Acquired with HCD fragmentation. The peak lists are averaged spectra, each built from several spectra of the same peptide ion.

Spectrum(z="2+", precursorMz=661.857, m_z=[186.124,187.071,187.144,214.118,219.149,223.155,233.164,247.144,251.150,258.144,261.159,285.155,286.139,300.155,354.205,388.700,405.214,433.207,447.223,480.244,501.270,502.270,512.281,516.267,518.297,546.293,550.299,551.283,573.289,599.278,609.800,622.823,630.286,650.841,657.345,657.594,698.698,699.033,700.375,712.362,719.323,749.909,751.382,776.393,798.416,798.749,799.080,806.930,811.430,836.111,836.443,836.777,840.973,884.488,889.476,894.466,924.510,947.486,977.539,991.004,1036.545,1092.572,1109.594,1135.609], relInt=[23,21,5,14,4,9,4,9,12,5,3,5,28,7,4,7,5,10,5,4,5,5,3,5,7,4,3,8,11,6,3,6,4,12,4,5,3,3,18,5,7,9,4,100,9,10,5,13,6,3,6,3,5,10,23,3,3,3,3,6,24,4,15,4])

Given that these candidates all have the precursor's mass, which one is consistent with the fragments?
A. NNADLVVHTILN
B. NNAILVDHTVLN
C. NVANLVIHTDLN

Answer: C (NVANLVIHTDLN). How many b and y ions match? 1 for A, 1 for B and 8 for C.

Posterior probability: 99%
Peak labels: 599.278: y5 | 712.362: y6 | 811.430: y7 | 924.510: y8 | 1109.594: y10 | 214.118: b2 | 285.155: b3 | 512.281: b5 | 1092.572: y10-NH3 | 546.293: y10-H2O 2+ | 186.124: a2